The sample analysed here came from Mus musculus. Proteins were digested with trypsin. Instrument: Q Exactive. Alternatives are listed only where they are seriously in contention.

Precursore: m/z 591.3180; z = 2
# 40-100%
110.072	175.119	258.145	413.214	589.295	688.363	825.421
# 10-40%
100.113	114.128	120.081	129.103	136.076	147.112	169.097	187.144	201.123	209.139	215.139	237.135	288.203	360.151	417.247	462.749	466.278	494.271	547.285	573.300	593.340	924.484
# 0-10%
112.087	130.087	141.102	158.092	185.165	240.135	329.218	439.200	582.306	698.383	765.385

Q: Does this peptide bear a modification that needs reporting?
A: Modifications to report: none.

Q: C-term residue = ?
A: Arginine [R].

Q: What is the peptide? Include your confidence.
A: SGLVHVGDELR, 99%

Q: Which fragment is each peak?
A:
m/z 110.072: imm(H)
m/z 112.087: imm(R-NH3)
m/z 158.092: y(1)-NH3
m/z 175.119: y(1)
m/z 209.139: int VH-CO
m/z 237.135: int VH
m/z 240.135: b(3)-H2O
m/z 258.145: b(3)
m/z 288.203: y(2)
m/z 413.214: y(7)++
m/z 417.247: y(3)
m/z 462.749: y(8)++
m/z 466.278: a(5)
m/z 494.271: b(5)
m/z 582.306: precursor-H2O++
m/z 589.295: y(5)
m/z 593.340: b(6)
m/z 688.363: y(6)
m/z 765.385: b(8)
m/z 825.421: y(7)
m/z 924.484: y(8)

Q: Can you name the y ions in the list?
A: y1, y2, y3, y5, y6, y7 and y8.

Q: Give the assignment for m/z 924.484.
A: Peak m/z 924.484 -> y(8): the last 8 residues (VHVGDELR), charge 1+.

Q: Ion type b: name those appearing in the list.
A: b3, b5, b6 and b8.